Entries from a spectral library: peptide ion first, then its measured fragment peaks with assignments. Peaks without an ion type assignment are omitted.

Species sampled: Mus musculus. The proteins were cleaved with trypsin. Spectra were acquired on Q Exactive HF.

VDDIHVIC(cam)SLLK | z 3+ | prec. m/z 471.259
    110.072 = 100 imm(H)
    129.102 = 40 y1-H2O+
    130.086 = 22 y1-NH3+
    147.113 = 45 y1+
    187.107 = 13 a2+
    215.103 = 10 b2+
    260.196 = 30 y2+
    481.203 = 32 int DDIH
    485.280 = 61 y8++
    580.273 = 32 b5+
    599.335 = 11 y10++
    620.346 = 12 y5+
    656.849 = 67 y11++
    733.424 = 44 y6+
    832.494 = 60 y7+
    969.550 = 13 y8+
Match probability: 0.99

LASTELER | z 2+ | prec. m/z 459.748
    102.055 = 4 imm(E)
    112.087 = 2 imm(R-NH3)
    157.133 = 62 a2+
    175.119 = 29 y1+
    185.128 = 41 b2+
    286.151 = 2 y2-H2O+
    358.682 = 6 y6-H2O++
    394.201 = 3 y7-H2O++
    417.245 = 13 y3+
    528.277 = 2 y4-H2O+
    546.288 = 14 y4+
    647.334 = 18 y5+
    716.356 = 3 y6-H2O+
    734.367 = 100 y6+
    787.392 = 7 y7-H2O+
    805.404 = 42 y7+
Match probability: 0.99